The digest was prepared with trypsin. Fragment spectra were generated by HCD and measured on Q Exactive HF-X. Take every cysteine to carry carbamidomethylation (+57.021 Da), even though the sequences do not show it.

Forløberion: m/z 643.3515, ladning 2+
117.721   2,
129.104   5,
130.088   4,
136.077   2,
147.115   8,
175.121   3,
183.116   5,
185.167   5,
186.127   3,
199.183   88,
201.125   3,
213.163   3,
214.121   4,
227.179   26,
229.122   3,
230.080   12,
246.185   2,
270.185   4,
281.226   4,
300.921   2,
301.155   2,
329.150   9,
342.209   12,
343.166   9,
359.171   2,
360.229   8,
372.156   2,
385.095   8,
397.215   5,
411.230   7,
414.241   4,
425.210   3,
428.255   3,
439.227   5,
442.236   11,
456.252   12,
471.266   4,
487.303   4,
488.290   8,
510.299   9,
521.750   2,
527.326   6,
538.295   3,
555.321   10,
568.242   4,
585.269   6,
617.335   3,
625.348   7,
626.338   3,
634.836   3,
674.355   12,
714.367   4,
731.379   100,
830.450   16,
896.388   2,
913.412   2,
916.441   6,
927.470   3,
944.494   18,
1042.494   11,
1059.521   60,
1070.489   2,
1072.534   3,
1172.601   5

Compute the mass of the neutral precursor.
The value is 1284.688 Da, the product of (m/z − 1.00728) and 2.

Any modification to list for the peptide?
No modification to report.

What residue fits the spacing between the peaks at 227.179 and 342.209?
The spacing of 115.030 matches aspartate (D), whose residue mass is 115.027.

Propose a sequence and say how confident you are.
1. IIDNVGGEQNVK | 0.99

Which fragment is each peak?
129.104 y1-H2O
130.088 y1-NH3
147.115 y1
186.127 int. NV-CO
199.183 a2
201.125 int. ID-CO
214.121 int. NV
227.179 b2
229.122 int. ID
230.080 int. DN
246.185 y2
329.150 int. DNV
342.209 b3
343.166 int. IDN
360.229 y3
372.156 int. EQN
428.255 a4
439.227 b4-NH3
442.236 int. IDNV
456.252 b4
471.266 y4-NH3
488.290 y4
521.750 y10-NH3++
527.326 a5
538.295 b5-NH3
555.321 b5
617.335 y5
634.836 precursor-NH3++
674.355 y6
731.379 y7
830.450 y8
927.470 y9-NH3
944.494 y9
1042.494 y10-NH3
1059.521 y10
1172.601 y11

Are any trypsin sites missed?
Missed cleavages: none.